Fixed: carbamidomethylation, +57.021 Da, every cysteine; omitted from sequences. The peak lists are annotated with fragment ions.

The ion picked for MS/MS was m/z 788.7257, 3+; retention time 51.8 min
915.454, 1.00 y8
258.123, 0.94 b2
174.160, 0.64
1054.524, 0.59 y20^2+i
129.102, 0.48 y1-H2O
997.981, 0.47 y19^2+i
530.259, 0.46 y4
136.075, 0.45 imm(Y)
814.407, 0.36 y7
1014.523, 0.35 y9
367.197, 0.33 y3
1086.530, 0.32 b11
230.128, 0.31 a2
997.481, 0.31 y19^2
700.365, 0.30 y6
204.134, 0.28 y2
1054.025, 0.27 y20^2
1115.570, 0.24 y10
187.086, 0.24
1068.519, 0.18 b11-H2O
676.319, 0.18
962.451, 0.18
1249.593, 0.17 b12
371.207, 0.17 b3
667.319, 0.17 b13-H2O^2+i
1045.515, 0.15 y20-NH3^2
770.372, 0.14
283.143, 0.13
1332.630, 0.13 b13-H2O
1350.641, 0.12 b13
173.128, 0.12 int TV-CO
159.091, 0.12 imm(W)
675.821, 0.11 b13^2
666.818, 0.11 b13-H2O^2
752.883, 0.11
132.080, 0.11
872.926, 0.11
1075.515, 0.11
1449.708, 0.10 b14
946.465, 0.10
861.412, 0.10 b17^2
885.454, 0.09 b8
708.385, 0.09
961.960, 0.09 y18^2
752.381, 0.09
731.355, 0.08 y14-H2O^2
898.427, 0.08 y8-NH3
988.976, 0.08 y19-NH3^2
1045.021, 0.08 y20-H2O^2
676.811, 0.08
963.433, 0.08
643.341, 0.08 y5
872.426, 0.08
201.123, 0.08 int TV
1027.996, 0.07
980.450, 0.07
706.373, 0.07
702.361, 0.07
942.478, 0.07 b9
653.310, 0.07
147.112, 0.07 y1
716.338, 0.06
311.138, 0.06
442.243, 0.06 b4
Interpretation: AWIAARESGGSYTVTNGIYYGK (99%)
PTMs: none; Monoisotopic mass: 2363.1546 Da; Precursor error: +0.3 ppm; Bond coverage: 16 of 21; Precursor neutral mass: 2363.155 Da

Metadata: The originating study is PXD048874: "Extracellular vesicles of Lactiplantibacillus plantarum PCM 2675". Proteins carried in extracellular vesicles of the probiotic Lactiplantibacillus plantarum PCM 2675 were identified by shotgun proteomics. Vesicles were isolated from cells grown on MRS agar, and two biological replicates were analysed; there is no comparison group in this dataset. Conditions of this sample: organism: Lactiplantibacillus plantarum; strain: PCM 2675; material: extracellular vesicles; medium: MRS agar. Protease used: trypsin. The mass spectrometer was Q Exactive HF.